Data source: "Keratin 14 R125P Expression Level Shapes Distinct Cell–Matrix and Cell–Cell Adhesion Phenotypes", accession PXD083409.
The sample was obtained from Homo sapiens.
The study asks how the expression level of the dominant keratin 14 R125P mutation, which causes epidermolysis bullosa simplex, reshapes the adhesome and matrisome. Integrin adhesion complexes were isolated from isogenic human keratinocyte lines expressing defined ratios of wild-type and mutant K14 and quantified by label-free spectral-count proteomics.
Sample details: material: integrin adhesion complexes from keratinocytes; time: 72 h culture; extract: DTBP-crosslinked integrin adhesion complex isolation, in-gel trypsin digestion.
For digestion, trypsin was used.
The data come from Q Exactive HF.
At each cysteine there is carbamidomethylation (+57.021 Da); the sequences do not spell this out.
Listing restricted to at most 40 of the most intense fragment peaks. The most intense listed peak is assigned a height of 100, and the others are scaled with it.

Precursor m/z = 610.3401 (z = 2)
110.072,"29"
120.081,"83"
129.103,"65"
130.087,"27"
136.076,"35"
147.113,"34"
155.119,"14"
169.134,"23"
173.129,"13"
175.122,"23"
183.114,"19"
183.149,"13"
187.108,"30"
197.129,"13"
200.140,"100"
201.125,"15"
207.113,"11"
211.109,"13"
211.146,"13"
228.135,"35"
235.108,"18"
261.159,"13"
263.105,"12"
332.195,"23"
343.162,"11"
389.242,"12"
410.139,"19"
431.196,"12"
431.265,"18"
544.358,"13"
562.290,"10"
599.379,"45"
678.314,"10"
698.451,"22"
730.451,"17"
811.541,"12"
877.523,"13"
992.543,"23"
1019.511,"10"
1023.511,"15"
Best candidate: NLDFSVIVANK
Reliability: 0.99
Molecular formula: C55H90N14O17
Mass error: +3.9 ppm
Protein match: Desmoglein-2 (DSG2, Q14126)
Organism: Homo sapiens
Neutral mass: 1218.666 Da
Matched peaks: 200.140 (a2) | 120.081 (imm. F) | 129.103 (y1-H2O) | 228.135 (b2) | 147.113 (y1) | 187.108 (internal-SV) | 130.087 (y1-NH3) | 332.195 (y3) | 992.543 (y9) | 431.265 (y4) | 235.108 (internal-FS) | 730.451 (y7) | 877.523 (y8) | 261.159 (y2) | 211.109 (b2-NH3) | 544.358 (y5) | 263.105 (internal-DF) | 207.113 (internal-FS-CO) | 343.162 (b3)